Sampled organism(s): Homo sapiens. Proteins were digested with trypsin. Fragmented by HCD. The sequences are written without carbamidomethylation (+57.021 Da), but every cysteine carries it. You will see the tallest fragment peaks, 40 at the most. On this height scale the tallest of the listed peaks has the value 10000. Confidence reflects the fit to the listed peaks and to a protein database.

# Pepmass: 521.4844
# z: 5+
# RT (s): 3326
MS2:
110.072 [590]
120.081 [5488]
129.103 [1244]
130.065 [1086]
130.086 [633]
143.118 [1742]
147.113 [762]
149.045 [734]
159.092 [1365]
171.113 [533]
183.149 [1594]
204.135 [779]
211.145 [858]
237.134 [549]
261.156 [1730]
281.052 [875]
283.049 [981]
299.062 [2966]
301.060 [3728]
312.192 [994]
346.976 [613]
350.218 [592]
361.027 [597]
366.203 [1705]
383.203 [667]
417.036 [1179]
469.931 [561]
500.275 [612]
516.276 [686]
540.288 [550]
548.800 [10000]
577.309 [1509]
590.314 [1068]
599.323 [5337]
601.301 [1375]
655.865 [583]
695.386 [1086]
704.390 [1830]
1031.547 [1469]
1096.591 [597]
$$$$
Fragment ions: 147.113 [y1], 204.135 [y2], 261.156 [y3], 500.275 [y9^2+], 1096.591 [y10], 548.800 [y10^2+], 366.203 [y10^3+], 599.323 [y11^2+], 655.865 [y12^2+], 704.390 [y13^2+], 469.931 [y13^3+], 171.113 [b2], 129.103 [y1-H2O], 130.086 [y1-NH3], 540.288 [y10-NH3^2+], 590.314 [y11-H2O^2+], 695.386 [y13-H2O^2+], 1031.547 [b10-H2O], 516.276 [b10-H2O^2+], 143.118 [a2], 183.149 [PI-CO internal], 211.145 [PI internal], 237.134 [VH internal], 312.192 [PIT internal], 350.218 [LVH internal], 383.203 [PER internal], 110.072 [imm(H)], 120.081 [imm(F)], 159.092 [imm(W)]
Peptide: GLVHIWQAGSFPITPERLPGWGGK
ID confidence: good
Modified residues: none
Precursor mass error: +1.8 ppm
Matched intensity: 75%
Species: Homo sapiens
Neutral mass: 2602.386 Da
Order taken from the database: G1-L2, V3-F11, E16-W21